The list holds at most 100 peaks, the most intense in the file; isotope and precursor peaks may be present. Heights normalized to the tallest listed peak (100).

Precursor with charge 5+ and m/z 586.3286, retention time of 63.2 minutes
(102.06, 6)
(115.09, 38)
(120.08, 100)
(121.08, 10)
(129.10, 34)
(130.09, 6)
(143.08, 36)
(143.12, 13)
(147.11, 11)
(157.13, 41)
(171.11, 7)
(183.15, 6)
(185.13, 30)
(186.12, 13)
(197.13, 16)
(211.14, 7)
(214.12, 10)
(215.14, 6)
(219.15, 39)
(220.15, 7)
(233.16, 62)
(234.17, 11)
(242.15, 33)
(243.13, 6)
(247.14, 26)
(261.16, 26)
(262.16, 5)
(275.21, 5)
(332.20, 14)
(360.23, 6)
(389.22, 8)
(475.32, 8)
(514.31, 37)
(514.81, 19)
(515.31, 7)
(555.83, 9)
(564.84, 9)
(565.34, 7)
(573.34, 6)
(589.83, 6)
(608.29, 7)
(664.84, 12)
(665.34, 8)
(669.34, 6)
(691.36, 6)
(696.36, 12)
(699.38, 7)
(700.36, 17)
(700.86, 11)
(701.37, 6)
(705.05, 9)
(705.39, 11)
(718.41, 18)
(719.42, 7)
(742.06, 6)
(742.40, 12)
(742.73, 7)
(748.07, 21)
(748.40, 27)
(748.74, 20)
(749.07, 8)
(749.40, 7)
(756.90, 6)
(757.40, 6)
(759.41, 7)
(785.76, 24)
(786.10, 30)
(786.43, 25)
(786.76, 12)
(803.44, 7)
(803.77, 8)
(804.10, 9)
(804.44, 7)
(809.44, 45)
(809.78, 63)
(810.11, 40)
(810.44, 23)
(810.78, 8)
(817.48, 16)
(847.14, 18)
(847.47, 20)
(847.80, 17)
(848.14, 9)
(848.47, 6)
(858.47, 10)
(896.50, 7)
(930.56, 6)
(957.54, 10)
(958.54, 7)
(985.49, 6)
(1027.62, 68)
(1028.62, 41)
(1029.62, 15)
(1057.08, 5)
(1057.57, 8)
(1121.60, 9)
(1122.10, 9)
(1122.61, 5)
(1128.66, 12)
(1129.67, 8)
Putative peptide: AAVFLALEEQEKVENKTPLVNESLKK
Estimated confidence: 0.99
Mods: none; Elemental formula: C131H219N33O42; Theoretical neutral mass: 2926.6015 Da; Error: +1.7 ppm; Matched intensity: 84%; Protein's organism: Homo sapiens; Observed mass: 2926.607 Da; Residues the ladder does not order: E9-K16, N21-E22, S23-L24
What each peak is: y1 +K (147.11); y2 +K (275.21); y4 +SL (475.32); y6 +NE (718.41); y7 +V (817.48); y8 +L (930.56); y9 +P (1027.62); y9^2+ (514.31); y10 +T (1128.66); y10^2+ (564.84); y18^2+ (1057.08); y18^3+ (705.05); y19^2+ +E (1121.60); y19^3+ (748.07); y20^3+ +L (785.76); y21^3+ +A (809.44); y22^3+ +L (847.14); b2 +AA (143.08); b3 +V (242.15); b4 +F (389.22); b6 +LA (573.34); y1-H2O (129.10); y1-NH3 (130.09); y10-H2O^2+ (555.83); a2 (115.09); internal AV-CO (143.12); internal LA-CO (157.13); internal AV (171.11); internal PL-CO (183.15); internal LA (185.13); internal VN-CO (186.12); internal PL (211.14); internal VN (214.12); internal LE-CO (215.14); internal VF-CO (219.15); internal FL-CO (233.16); internal LE (243.13); internal VF (247.14); internal FL (261.16); internal FLA (332.20); internal VFL (360.23); E immonium (102.06); F immonium (120.08); F immonium 13C (121.08); internal VF-CO 13C (220.15); internal FL-CO 13C (234.17); internal FL 13C (262.16); y9^2+ 13C (514.81); y9^2+ 13C2 (515.31); y10^2+ 13C (565.34); y18^3+ 13C (705.39); y6 13C (719.42); y19^3+ 13C (748.40); y19^3+ 13C2 (748.74); y19^3+ 13C3 (749.07); y20^3+ 13C (786.10); y20^3+ 13C2 (786.43); y20^3+ 13C3 (786.76); y21^3+ 13C (809.78); y21^3+ 13C2 (810.11); y21^3+ 13C3 (810.44); y22^3+ 13C (847.47); y22^3+ 13C2 (847.80); y22^3+ 13C3 (848.14); y9 13C (1028.62); y9 13C2 (1029.62); y19^2+ 13C (1122.10); y19^2+ 13C2 (1122.61); y10 13C (1129.67)

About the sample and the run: The sample was prepared from Homo sapiens. Experimental condition: extract: whole proteome; method: triplex SILAC (light/medium/heavy), basic reversed-phase fractionation, Q Exactive; silac mix: light DMSO, medium lenalidomide 1 uM, heavy lenalidomide 10 uM; fraction: 09. Proteins were cut into peptides with trypsin. The technique used to fragment the peptides was HCD.